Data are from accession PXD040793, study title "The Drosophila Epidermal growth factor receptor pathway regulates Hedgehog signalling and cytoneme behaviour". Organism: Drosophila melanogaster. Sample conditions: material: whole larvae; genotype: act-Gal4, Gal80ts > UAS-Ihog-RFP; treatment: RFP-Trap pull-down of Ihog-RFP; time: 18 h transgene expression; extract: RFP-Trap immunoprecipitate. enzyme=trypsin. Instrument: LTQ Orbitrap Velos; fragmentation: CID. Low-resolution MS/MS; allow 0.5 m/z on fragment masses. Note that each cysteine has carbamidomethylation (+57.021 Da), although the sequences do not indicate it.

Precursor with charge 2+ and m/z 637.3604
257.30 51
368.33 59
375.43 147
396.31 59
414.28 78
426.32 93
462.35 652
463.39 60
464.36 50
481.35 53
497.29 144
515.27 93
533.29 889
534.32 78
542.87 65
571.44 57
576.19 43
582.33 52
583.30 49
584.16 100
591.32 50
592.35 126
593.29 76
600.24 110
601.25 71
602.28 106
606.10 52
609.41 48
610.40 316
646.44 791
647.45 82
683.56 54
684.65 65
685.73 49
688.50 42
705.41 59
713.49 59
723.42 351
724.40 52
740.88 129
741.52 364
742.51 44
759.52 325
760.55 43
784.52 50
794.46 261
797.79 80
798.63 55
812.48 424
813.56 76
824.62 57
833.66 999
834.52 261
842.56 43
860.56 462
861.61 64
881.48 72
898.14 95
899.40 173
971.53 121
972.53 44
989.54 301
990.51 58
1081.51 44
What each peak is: 375.43 = y(3), 462.35 = y(4), 533.29 = y(5), 646.44 = y(6), 759.52 = y(7), 860.56 = y(8), 989.54 = y(9), 414.28 = b(5), 515.27 = b(6), 741.52 = b(8), 812.48 = b(9), 899.40 = b(10), 842.56 = y(8)-H2O, 971.53 = y(9)-H2O, 396.31 = b(5)-H2O, 497.29 = b(6)-H2O, 610.40 = b(7)-H2O, 723.42 = b(8)-H2O, 794.46 = b(9)-H2O, 881.48 = b(10)-H2O, 713.49 = a(8), 784.52 = a(9), 463.39 = y(4) 13C, 534.32 = y(5) 13C, 647.45 = y(6) 13C, 724.40 = b(8)-H2O 13C, 760.55 = y(7) 13C, 813.56 = b(9) 13C, 861.61 = y(8) 13C, 990.51 = y(9) 13C
Leading candidate: GGGLETLLASTVR (almost certain)
Chemical formula: C54H96N16O19
Calculated monoisotopic mass: 1272.7038 Da
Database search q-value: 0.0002
Neutral mass: 1272.706 Da